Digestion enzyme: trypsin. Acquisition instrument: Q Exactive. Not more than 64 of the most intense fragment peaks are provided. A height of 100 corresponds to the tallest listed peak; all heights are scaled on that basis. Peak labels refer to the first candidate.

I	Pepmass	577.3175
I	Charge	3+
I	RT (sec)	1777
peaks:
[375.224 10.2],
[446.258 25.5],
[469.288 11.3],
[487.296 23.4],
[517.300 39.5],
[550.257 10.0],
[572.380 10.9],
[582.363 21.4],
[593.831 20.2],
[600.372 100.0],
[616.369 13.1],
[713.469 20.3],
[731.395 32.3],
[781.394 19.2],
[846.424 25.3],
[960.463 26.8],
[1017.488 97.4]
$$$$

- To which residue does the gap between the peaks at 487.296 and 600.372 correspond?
  Gap of 113.076 observed, consistent with residue mass 113.084 for leucine or isoleucine (L/I).

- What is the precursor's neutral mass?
  That works out to 1728.931 Da: (m/z − 1.00728) × 3.

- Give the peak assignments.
  375.224 y3, 446.258 y4, 487.296 b5, 517.300 y5, 572.380 a6, 582.363 b6-H2O, 600.372 b6, 616.369 y6, 731.395 y7, 846.424 y8, 960.463 y10, 1017.488 y11

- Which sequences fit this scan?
  KGVTTIIGGGDS[Formyl]VAAVEK
Match confidence: strong, 90%

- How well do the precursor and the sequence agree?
  The theoretical m/z is 577.3159, which gives an error of +2.8 ppm.

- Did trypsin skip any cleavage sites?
  Missed sites: 1, after K1.